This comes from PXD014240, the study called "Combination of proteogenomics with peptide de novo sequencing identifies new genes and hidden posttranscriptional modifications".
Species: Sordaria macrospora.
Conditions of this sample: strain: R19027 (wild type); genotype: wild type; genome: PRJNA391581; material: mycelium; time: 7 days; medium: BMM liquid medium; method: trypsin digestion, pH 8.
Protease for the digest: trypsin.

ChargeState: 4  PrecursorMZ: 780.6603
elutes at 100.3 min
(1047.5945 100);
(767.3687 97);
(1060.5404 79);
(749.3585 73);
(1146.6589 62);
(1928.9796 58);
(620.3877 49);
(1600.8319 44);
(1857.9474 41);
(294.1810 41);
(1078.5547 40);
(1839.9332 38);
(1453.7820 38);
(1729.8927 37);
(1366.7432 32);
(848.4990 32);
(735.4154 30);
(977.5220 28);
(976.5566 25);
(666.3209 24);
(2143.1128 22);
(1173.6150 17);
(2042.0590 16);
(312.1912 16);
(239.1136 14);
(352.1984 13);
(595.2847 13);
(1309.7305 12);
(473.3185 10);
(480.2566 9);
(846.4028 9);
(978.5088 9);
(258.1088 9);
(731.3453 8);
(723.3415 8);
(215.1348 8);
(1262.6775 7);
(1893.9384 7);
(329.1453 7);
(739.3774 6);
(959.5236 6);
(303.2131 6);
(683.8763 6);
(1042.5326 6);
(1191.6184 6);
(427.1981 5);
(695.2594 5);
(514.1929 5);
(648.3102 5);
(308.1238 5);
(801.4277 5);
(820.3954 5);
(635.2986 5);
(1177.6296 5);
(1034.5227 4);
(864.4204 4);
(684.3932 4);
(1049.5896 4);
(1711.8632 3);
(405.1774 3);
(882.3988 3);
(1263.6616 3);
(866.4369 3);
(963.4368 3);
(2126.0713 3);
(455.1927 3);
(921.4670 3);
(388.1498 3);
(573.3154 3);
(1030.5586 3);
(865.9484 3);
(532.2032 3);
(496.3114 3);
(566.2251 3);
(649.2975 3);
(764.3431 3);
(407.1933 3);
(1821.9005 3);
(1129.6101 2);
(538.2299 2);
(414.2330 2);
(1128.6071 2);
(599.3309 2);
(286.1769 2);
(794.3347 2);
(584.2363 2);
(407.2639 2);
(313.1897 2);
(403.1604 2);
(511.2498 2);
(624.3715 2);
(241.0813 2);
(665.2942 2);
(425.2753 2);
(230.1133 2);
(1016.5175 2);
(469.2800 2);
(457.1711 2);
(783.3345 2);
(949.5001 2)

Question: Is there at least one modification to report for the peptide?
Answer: No.

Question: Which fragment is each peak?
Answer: 303.2131 is y2 +KR, 473.3185 is y4 +GI, 620.3877 is y5 +F, 735.4154 is y6 +D, 848.4990 is y7 +L, 976.5566 is y8 +Q, 1047.5945 is y9 +A, 1146.6589 is y10 +V, 1309.7305 is y11 +Y, 1366.7432 is y12 +G, 683.8763 is y12^2+, 1453.7820 is y13 +S, 1600.8319 is y14 +F, 1729.8927 is y15 +E, 1857.9474 is y16 +Q, 1928.9796 is y17 +A, 2042.0590 is y18 +L, 2143.1128 is y19 +T, 1128.6071 is y20^2+ +L, 239.1136 is b2 +TH, 352.1984 is b3 +L, 480.2566 is b4 +Q, 595.2847 is b5 +D, 666.3209 is b6 +A, 767.3687 is b7 +T, 864.4204 is b8 +P, 1078.5547 is b10 +LT, 1262.6775 is b12 +LA, 959.5236 is y8-17, 1030.5586 is y9-17, 1711.8632 is y15-18, 1839.9332 is y16-18, 648.3102 is b6-18, 649.2975 is b6-17, 749.3585 is b7-18, 846.4028 is b8-18, 1060.5404 is b10-18, 1173.6150 is b11-18, 2126.0713 is b20-18, 739.3774 is a7, 230.1133 is int. QE-28, 258.1088 is int. QE, 286.1769 is int. TLA, 294.1810 is int. TPL-18, 308.1238 is int. SGY, 312.1912 is int. TPL, 313.1897 is int. LAQ, 329.1453 is int. AQE, 405.1774 is int. QEF, 407.1933 is int. SGYV, 414.2330 is int. TLAQ, 425.2753 is int. PLTL, 455.1927 is int. FSGY, 496.3114 is int. PLTLA, 624.3715 is int. PLTLAQ

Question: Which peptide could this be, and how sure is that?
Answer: THLQDATPLTLAQEFSGYVAQLDFGIKR
Reliability: confident